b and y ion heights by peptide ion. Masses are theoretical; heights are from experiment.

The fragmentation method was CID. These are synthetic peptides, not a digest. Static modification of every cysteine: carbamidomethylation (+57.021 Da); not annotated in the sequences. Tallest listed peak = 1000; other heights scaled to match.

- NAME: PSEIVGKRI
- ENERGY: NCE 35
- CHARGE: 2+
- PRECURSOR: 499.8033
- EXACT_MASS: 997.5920
(185.092,125) b2 / (286.698,18) y5 2+ / (288.203,125) y2 / (314.135,393) b3
(343.240,71) y6 2+ / (407.761,250) y7 2+ / (416.298,125) y3 / (427.219,447) b4
(434.256,768) b8 2+ / (451.277,536) y8 2+ / (473.319,929) y4 / (526.287,196) b5
(572.388,1000) y5 / (685.472,500) y6 / (711.404,54) b7 / (814.515,286) y7
(901.547,179) y8

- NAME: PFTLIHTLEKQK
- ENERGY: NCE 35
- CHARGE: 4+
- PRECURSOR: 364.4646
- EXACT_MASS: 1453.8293
(138.089,10) y2 2+ / (147.113,100) y1 / (202.137,90) y3 2+ / (245.128,150) b2
(249.485,160) y6 3+ / (275.171,80) y2 / (295.171,320) y7 3+ / (323.200,40) y5 2+
(332.866,90) y8 3+ / (346.176,390) b3 / (355.205,590) b6 2+ / (370.561,10) y9 3+
(373.724,190) y6 2+ / (394.229,30) b10 3+ / (403.266,190) y3 / (404.243,250) y10 3+
(405.729,100) b7 2+ / (436.915,280) b11 3+ / (442.253,1000) y7 2+ / (453.266,310) y11 3+
(459.260,500) b4 / (462.271,150) b8 2+ / (498.795,470) y8 2+ / (526.792,80) b9 2+
(532.309,110) y4 / (555.338,580) y9 2+ / (572.344,90) b5 / (590.840,70) b10 2+
(605.861,290) y10 2+ / (645.393,40) y5 / (709.403,10) b6 / (746.441,40) y6

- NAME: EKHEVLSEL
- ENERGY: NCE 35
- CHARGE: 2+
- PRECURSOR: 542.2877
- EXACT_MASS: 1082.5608
(258.145,30) b2 / (261.145,40) y2 / (312.161,20) b5 2+ / (348.177,60) y3
(395.204,20) b3 / (412.219,60) b7 2+ / (461.261,60) y4 / (476.740,1000) b8 2+
(477.766,170) y8 2+ / (524.246,250) b4 / (560.329,30) y5 / (623.315,50) b5
(736.399,70) b6 / (823.431,70) b7 / (826.430,40) y7 / (952.473,70) b8

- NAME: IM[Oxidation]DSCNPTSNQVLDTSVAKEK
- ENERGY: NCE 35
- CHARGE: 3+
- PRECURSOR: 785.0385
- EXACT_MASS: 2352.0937
(261.127,30) b2 / (376.154,30) b3 / (381.721,50) y7 2+ / (463.186,20) b4
(475.287,40) y4 / (495.777,10) y9 2+ / (574.356,20) y5 / (623.216,20) b5
(661.388,20) y6 / (666.362,20) y12 2+ / (709.878,60) y13 2+ / (737.259,100) b6
(760.402,20) y14 2+ / (762.436,90) y7 / (808.928,320) y15 2+ / (865.950,150) y16 2+
(877.463,70) y8 / (935.360,20) b8 / (945.965,140) y17 2+ / (989.481,230) y18 2+
(990.547,190) y9 / (1039.480,60) b19 2+ / (1046.994,1000) y19 2+ / (1089.615,50) y10
(1104.001,20) b20 2+ / (1120.512,80) y20 2+ / (1331.717,20) y12